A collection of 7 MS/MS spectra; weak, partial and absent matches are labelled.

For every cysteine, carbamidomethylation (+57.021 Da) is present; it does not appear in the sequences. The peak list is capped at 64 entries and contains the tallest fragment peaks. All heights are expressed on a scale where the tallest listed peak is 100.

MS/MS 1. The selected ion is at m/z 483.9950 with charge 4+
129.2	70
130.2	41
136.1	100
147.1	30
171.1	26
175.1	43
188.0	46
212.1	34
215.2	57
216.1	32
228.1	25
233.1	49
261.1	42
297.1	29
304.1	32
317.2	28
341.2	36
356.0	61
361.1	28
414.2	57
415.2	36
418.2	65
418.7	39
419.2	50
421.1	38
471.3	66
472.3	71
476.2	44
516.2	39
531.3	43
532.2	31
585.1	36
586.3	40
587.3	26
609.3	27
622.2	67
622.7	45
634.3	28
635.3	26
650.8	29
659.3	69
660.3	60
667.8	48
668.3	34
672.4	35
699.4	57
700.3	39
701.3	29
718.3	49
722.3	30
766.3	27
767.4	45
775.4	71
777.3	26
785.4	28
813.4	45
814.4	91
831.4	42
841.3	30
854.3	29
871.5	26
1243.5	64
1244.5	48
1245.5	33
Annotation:
* 147.1 = y1+
* 233.1 = a2+
* 261.1 = b2+
* 418.2 = y3+
* 531.3 = y4+
* 622.2 = y10++
* 775.4 = y6+
* 871.5 = y7-NH3+
* 1243.5 = y10+
* 1244.5 = y10+ iso1
Plausible peptides:
* MEITSKPEELDEIDRK, confident
Cleavages seen: 6 of 15
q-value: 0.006
Organism: Trichodesmium erythraeum
Precursor neutral mass: 1931.951 Da

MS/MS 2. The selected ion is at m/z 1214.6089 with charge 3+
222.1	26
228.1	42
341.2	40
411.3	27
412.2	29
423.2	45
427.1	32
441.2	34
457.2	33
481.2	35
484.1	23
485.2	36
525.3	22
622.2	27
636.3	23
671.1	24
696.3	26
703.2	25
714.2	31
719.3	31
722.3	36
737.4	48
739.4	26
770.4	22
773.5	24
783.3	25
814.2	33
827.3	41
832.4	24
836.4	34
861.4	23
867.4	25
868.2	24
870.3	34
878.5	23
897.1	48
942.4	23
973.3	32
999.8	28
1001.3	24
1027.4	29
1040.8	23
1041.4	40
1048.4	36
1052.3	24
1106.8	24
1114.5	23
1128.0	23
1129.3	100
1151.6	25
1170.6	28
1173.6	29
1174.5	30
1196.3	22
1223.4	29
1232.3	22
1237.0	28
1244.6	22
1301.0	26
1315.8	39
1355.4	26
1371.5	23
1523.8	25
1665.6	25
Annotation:
* 228.1 = b2+
* 412.2 = b4+
* 525.3 = b5+
* 719.3 = b7-H2O+ or y7-H2O+
* 737.4 = y7+ or b7+
* 832.4 = y8-H2O+
* 836.4 = b8+
* 1173.6 = b13-H2O+
* 1223.4 = y11+
* 1355.4 = y26++
* 1665.6 = y15+
Plausible peptides:
* NLSPLIVVPSGGGESNQTLIDDPDIM[+15.9949]ILEDSTSAK, tentative
Precursor neutral mass: 3640.805 Da

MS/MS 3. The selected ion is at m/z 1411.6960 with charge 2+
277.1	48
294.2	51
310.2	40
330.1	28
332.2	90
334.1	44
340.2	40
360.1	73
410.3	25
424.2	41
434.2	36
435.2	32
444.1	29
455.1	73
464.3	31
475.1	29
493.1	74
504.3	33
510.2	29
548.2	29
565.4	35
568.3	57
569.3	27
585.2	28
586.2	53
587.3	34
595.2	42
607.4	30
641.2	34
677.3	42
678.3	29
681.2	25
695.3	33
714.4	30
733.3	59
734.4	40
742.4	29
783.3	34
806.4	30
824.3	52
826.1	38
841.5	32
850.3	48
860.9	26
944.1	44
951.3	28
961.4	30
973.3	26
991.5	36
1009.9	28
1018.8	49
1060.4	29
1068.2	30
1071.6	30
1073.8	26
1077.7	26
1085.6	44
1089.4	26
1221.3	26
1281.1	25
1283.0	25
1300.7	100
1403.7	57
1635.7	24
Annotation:
* 310.2 = y2+
* 332.2 = b3+
* 568.3 = y4-H2O+
* 586.2 = y4+
* 677.3 = b6+
* 733.3 = y5+
* 806.4 = b7-H2O+
* 824.3 = b7+
* 961.4 = y7+
* 1073.8 = y18++
* 1300.7 = y10+
Plausible peptides:
* AIM[+15.9949]ETDFPIVNSSTPLEDIFYLYK, fairly confident
Cleavages seen: 8 of 23
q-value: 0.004
Organism: Trichodesmium erythraeum
Precursor neutral mass: 2821.377 Da

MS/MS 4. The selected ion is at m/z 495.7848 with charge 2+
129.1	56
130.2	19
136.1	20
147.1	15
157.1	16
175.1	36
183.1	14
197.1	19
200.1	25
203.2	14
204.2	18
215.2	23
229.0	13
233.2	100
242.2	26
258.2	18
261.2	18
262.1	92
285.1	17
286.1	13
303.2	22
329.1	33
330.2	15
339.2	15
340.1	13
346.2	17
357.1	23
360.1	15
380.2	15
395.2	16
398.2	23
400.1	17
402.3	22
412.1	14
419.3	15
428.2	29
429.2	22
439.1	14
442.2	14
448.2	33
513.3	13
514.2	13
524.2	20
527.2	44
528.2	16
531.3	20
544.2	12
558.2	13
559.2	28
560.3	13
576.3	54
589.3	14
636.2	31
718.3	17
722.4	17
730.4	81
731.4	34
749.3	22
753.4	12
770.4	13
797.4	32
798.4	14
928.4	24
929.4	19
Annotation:
* 129.1 = y1-H2O+
* 147.1 = y1+
* 204.2 = y2+
* 233.2 = a2+
* 261.2 = b2+
* 285.1 = y3-H2O+
* 303.2 = y3+
* 402.3 = y4+
* 442.2 = b4-H2O+
* 513.3 = y5-H2O+
* 531.3 = y5+
* 589.3 = b5+
* 730.4 = y7+
* 731.4 = y7+ iso1
* 770.4 = b7-NH3+
Plausible peptides:
* FIAQEVVGK, confident
Cleavages seen: 6 of 8
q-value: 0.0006
Organism: Trichodesmium erythraeum
Precursor neutral mass: 989.555 Da

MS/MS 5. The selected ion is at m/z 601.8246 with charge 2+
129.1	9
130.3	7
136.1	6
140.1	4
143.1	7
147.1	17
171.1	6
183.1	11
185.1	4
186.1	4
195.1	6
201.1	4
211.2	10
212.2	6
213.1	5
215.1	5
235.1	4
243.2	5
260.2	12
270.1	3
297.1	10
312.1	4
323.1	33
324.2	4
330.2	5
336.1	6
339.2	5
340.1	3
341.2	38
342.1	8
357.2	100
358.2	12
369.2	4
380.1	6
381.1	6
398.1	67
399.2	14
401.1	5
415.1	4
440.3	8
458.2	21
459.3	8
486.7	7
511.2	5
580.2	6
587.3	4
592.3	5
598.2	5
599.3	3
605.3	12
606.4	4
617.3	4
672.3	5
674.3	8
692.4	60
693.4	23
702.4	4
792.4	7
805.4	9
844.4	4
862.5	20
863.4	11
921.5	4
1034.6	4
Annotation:
* 129.1 = y1-H2O+
* 147.1 = y1+
* 185.1 = b2+
* 398.1 = b5+
* 399.2 = b5+ iso1
* 511.2 = b6+
* 674.3 = y6-H2O+
* 692.4 = y6+
* 693.4 = y6+ iso1
* 805.4 = y7+
Plausible peptides:
* AIAAAIFGDPEK, fairly confident
Cleavages seen: 4 of 11
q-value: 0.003
Organism: Trichodesmium erythraeum
Precursor neutral mass: 1201.635 Da

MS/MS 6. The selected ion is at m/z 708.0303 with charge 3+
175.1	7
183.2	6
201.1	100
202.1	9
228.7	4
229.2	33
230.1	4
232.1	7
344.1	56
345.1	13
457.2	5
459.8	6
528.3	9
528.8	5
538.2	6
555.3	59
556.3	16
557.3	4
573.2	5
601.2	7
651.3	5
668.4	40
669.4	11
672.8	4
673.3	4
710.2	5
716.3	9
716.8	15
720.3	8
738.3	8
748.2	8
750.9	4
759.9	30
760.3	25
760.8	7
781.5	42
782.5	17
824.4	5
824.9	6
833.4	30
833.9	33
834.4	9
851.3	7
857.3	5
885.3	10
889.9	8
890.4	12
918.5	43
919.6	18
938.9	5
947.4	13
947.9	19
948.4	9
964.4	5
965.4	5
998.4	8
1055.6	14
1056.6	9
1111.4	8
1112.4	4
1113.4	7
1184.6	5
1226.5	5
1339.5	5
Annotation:
* 175.1 = y1+
* 201.1 = a2+
* 229.2 = b2+ or b4++
* 232.1 = y2+
* 344.1 = b3+
* 457.2 = b4+
* 459.8 = y8++
* 528.3 = y9++
* 538.2 = y5-NH3+
* 555.3 = y5+
* 556.3 = y5+ iso1
* 668.4 = y6+
* 669.4 = y6+ iso1
* 672.8 = y11++
* 716.8 = y12++
* 750.9 = y13-H2O++
* 759.9 = y13++
* 781.5 = y7+
* 782.5 = y7+ iso1
* 833.9 = y14++
* 890.4 = y15++
* 918.5 = y8+
* 919.6 = y8+ iso1
* 947.9 = y16++
* 1055.6 = y9+
* 1056.6 = y9+ iso1
* 1184.6 = y10+
Plausible peptides:
* DIDLFSSCEHHILPIIGR, confident
Cleavages seen: 14 of 17
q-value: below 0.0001
Organism: Trichodesmium erythraeum
Precursor neutral mass: 2121.069 Da

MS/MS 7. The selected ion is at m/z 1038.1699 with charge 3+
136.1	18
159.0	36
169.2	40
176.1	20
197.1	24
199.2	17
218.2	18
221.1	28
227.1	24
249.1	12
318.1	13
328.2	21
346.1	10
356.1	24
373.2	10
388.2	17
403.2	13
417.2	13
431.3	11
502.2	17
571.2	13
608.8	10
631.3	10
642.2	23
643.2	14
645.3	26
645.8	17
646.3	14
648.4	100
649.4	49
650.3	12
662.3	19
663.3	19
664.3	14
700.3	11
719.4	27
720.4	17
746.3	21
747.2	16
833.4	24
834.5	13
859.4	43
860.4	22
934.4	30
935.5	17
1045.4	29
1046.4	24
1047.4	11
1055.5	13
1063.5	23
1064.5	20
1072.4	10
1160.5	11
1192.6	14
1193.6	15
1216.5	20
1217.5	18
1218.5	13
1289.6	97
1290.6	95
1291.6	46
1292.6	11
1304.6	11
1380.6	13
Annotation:
* 136.1 = Y immonium
* 159.0 = W immonium
* 218.2 = y2+
* 221.1 = a2+
* 249.1 = b2+
* 318.1 = a3+
* 328.2 = b3-H2O+
* 346.1 = b3+
* 388.2 = y4+
* 417.2 = a4+ or y8++
* 631.3 = y6-NH3+
* 645.3 = y12++
* 648.4 = y6+
* 649.4 = y6+ iso1
* 719.4 = y7+
* 720.4 = y7+ iso1
* 833.4 = y8+
* 834.5 = y8+ iso1
* 934.4 = y9+
* 935.5 = y9+ iso1
* 1063.5 = y10+
* 1192.6 = y11+
* 1289.6 = y12+
* 1290.6 = y12+ iso1
Plausible peptides:
* FTPVPFKEEDLWNGYPEETNAPYGIAK, fairly confident
Cleavages seen: 11 of 26
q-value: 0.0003
Organism: Trichodesmium erythraeum
Precursor neutral mass: 3111.488 Da

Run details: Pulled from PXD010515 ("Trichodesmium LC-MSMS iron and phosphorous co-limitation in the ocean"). Source species: Trichodesmium erythraeum IMS101. Recorded for this sample: strain: IMS101. Enzymatic digestion was performed using trypsin. The mass spectrometer was Orbitrap Fusion. Expect fragment mass errors of up to 0.5 m/z.